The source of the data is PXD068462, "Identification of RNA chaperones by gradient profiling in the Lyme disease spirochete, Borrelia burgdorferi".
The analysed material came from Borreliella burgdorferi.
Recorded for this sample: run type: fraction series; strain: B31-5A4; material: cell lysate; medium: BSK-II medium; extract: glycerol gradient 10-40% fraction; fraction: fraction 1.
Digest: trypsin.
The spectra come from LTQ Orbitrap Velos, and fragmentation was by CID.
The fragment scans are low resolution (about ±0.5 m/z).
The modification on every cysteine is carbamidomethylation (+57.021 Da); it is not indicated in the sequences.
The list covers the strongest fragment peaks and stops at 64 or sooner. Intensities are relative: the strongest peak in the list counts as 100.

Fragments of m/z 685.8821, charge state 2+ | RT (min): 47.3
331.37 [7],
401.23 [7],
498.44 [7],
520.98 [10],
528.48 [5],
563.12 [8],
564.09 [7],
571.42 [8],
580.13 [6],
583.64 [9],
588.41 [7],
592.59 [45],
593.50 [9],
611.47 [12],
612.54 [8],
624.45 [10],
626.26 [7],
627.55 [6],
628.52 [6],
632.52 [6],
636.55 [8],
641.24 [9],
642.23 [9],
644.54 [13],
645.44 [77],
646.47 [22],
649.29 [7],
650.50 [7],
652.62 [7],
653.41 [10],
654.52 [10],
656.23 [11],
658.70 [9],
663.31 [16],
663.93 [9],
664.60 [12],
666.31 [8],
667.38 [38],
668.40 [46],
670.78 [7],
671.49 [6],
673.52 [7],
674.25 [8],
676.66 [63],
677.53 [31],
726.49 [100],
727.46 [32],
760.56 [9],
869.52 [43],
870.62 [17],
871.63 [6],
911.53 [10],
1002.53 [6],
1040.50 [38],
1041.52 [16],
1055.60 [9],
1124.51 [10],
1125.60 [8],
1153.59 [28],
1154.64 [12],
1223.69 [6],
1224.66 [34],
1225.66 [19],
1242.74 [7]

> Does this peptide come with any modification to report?
No, none.

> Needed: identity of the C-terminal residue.
Lysine (K)

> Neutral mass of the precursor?
The expression (m/z − 1.00728) × 2 evaluates to 1369.750 Da.

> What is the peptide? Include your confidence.
VLREIDGQELAK
Conf.: 99%

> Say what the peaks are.
331.37	y3
588.41	y5
645.44	y6
760.56	y7
1002.53	y9
636.55	y11^2+
498.44	b4
611.47	b5
726.49	b6
911.53	b8
1040.50	b9
520.98	b9^2+
1153.59	b10
1224.66	b11
676.66	parent-18^2+
646.47	y6 13C
727.46	b6 13C
1041.52	b9 13C
1154.64	b10 13C
1225.66	b11 13C

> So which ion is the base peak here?
m/z 726.49 represents b6, namely the first 6 residues (VLREID), charge 1+.

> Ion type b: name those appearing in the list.
b4, b5, b6, b8, b9, b10 and b11.

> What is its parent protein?
Flagellar motor switch protein FliG (fliG, P52610), residues 261 to 272.